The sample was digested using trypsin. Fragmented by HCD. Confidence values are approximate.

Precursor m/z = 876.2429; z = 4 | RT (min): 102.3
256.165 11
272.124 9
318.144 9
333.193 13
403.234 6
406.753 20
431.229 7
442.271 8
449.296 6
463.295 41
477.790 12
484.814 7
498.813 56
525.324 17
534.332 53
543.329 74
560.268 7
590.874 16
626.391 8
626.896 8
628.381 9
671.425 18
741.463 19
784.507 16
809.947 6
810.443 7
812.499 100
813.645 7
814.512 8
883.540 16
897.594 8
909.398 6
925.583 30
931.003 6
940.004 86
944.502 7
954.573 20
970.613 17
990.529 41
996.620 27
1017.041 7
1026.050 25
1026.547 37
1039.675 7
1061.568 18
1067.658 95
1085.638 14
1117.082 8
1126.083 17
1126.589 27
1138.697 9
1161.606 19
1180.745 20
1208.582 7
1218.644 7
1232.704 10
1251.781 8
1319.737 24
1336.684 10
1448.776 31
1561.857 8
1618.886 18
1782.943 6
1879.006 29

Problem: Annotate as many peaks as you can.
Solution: 812.499: b8+, 1067.658: b11+, 940.004: y16++, 543.329: y4+, 498.813: b10++, 534.332: b11++, 463.295: b9++, 990.529: y17++, 1026.547: y18++ isotope, 1448.776: y12+, 925.583: b9+, 1879.006: y16+, 996.620: b10+, 1126.589: y20++ isotope, 1026.050: y18++, 1319.737: y11+, 406.753: b8++, 1180.745: b12+, 741.463: b7+, 1161.606: y21++, 1061.568: y19++, 671.425: y5+, 1618.886: y14+, 1126.083: y20++, 970.613: y8+, 525.324: b11-H2O++, 590.874: b12++, 784.507: y6+, 1085.638: y9+, 333.193: y2+, 256.165: internal-ALA, 1232.704: y10+, 628.381: b6+, 272.124: internal-AEA, 318.144: internal-PYG, 1251.781: b13+, 1117.082: y20-H2O++, 626.896: b13++ isotope, 626.391: b13++, 897.594: a9+, 1561.857: y13+, 810.443: y14++ isotope, 1017.041: y18-H2O++, 431.229: internal-PYGI, 560.268: internal-PYGIE, 809.947: y14++, 931.003: y16-H2O++

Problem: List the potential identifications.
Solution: VRTISALAIAALAEAATPYGIESFDSVLKPLWK
Certainty: 99%
Runners-up: n/a